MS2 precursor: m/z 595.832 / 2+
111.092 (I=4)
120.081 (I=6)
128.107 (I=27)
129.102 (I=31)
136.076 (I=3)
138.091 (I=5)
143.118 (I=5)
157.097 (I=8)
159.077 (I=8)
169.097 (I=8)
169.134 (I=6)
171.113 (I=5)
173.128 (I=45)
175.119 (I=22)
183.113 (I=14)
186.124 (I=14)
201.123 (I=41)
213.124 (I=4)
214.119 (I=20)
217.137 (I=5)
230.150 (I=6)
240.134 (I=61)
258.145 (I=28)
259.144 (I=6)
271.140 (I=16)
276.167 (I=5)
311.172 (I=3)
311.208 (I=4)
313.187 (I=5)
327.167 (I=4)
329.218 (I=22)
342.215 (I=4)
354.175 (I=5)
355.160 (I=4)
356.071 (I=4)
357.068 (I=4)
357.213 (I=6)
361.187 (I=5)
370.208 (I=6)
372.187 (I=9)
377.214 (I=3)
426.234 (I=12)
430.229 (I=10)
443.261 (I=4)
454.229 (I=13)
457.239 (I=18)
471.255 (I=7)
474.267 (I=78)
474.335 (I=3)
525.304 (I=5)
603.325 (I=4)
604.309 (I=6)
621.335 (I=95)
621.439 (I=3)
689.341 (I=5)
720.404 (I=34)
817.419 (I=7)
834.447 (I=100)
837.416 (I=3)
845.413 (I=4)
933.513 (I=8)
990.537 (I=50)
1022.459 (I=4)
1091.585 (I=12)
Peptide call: VTGVNVFPTTR [0.99]
Modified residues: none
Chemical formula: C53H87N15O16
Monoisotopic mass: 1189.6455 Da
Bond coverage: 10 of 10
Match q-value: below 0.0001
Protein: Flagellar associated protein (CHLRE_02g081050v5, A0A2K3E0J7)
Taxon: Chlamydomonas reinhardtii
Assignments:
- 175.119: y1
- 276.167: y2
- 377.214: y3
- 474.267: y4
- 621.335: y5
- 311.172: y5 2+
- 720.404: y6
- 834.447: y7
- 933.513: y8
- 990.537: y9
- 1091.585: y10
- 201.123: b2
- 258.145: b3
- 357.213: b4
- 471.255: b5
- 457.239: y4-NH3
- 603.325: y5-H2O
- 604.309: y5-NH3
- 817.419: y7-NH3
- 183.113: b2-H2O
- 240.134: b3-H2O
- 454.229: b5-NH3
- 173.128: a2
- 230.150: a3
- 329.218: a4
- 443.261: a5
- 129.102: int(GV-CO)
- 157.097: int(GV)
- 159.077: int(TG)
- 186.124: int(VN-CO)
- 214.119: int(VN)
- 271.140: int(GVN)
- 313.187: int(VNV)
- 361.187: int(NVF)
- 370.208: int(GVNV)
- 372.187: int(TGVN)
- 120.081: F immonium

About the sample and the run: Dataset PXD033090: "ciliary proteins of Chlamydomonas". The sample originates from Chlamydomonas reinhardtii. Conditions of this sample: strain: 21gr (CC-1690, mt+); genotype: wild type; material: cilia. Enzymatic digestion was performed using trypsin. Acquired on Q Exactive HF with HCD.